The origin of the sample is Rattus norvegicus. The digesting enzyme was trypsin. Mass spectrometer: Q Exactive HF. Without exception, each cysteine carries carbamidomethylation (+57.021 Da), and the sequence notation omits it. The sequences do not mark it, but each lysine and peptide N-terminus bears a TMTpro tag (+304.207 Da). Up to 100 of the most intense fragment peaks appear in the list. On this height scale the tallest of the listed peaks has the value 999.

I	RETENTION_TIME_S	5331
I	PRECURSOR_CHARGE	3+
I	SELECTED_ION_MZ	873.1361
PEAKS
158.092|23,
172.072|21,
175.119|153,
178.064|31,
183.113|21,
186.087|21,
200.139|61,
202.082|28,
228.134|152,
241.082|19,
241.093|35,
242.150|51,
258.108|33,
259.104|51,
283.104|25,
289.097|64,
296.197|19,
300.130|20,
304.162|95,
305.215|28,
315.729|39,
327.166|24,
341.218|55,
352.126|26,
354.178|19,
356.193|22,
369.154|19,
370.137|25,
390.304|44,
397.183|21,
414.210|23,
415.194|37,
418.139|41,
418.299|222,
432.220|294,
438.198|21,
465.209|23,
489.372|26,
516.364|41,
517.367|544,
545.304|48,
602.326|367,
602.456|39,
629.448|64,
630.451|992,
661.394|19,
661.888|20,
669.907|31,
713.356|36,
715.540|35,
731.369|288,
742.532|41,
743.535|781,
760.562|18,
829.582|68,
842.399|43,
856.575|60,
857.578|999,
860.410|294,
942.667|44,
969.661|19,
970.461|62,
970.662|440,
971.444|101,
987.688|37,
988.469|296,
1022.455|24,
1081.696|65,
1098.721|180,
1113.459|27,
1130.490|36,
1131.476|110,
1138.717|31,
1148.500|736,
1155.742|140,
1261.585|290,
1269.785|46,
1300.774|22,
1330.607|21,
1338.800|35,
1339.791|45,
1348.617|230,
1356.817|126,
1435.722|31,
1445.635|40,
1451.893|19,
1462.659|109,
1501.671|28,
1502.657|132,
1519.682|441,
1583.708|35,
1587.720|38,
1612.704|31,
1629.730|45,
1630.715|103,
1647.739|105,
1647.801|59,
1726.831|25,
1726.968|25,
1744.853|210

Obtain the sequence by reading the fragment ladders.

Neutral mass 2616.386 Da (precursor m/z 873.1361, 3+).

y ions read from the C-terminal end; the starting point is water plus a proton (19.018):
y1 175.119: +156.101 = R
y2 304.162: +129.043 = E
y3 432.220: +128.058 = Q
y4 545.304: +113.084 = L/I
y5 602.326: +57.022 = G
y6 731.369: +129.043 = E
y7 860.410: +129.041 = E
y8 988.469: +128.059 = Q
y9 1148.500: +160.031 = C(+57.02)
y10 1261.585: +113.085 = L/I
y11 1348.617: +87.032 = S
y12 1462.659: +114.042 = N
y13 1519.682: +57.023 = G
y14 1647.739: +128.057 = Q
Intact peptide (MH+) less the final y ion: 969.65 = unidentified residues

b series, N-terminal residue first, counted from a proton (1.007):
b1 418.299: +417.292 = L/I with the terminal +304.21
b2 517.367: +99.068 = V
b3 630.451: +113.084 = L/I
b4 743.535: +113.084 = L/I
b5 857.578: +114.043 = N
b6 970.662: +113.084 = L/I
b7 1098.721: +128.059 = Q
b8 1155.742: +57.021 = G
b9 1269.785: +114.043 = N
b10 1356.817: +87.032 = S

The sequence assigned to this spectrum is LVLLNLQGNSLCQEEGIQER, and its computed mass is 2616.387 Da. The mass differences alone cannot distinguish L from I.

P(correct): 99%
Fragment assignments: {"175.119": "y1", "304.162": "y2", "432.220": "y3", "545.304": "y4", "602.326": "y5", "731.369": "y6", "860.410": "y7", "988.469": "y8", "1148.500": "y9", "1261.585": "y10", "1348.617": "y11", "1462.659": "y12", "1519.682": "y13", "1647.739": "y14", "418.299": "b1", "517.367": "b2", "630.451": "b3", "743.535": "b4", "857.578": "b5", "970.662": "b6", "1098.721": "b7", "1155.742": "b8", "1269.785": "b9", "1356.817": "b10", "158.092": "y1-NH3", "414.210": "y3-H2O", "415.194": "y3-NH3", "713.356": "y6-H2O", "842.399": "y7-H2O", "970.461": "y8-H2O", "971.444": "y8-NH3", "1130.490": "y9-H2O", "1131.476": "y9-NH3", "1330.607": "y11-H2O", "1445.635": "y12-NH3", "1501.671": "y13-H2O", "1502.657": "y13-NH3", "1629.730": "y14-H2O", "1630.715": "y14-NH3", "1081.696": "b7-NH3", "1138.717": "b8-NH3", "1338.800": "b10-H2O", "1339.791": "b10-NH3", "1451.893": "b11-H2O", "390.304": "a1", "489.372": "a2", "602.456": "a3", "715.540": "a4", "829.582": "a5", "942.667": "a6", "172.072": "int(GN)", "186.087": "int(QG)", "200.139": "int(LN-CO)", "202.082": "int(NS)", "228.134": "int(LN)", "241.093": "int(GNS-H2O)", "242.150": "int(LQ)", "258.108": "int(QE)", "259.104": "int(GNS)", "289.097": "int(CQ)", "300.130": "int(QGN)", "341.218": "int(LLN)", "356.193": "int(NLQ)", "418.139": "int(CQE)", "305.215": "whole tag"}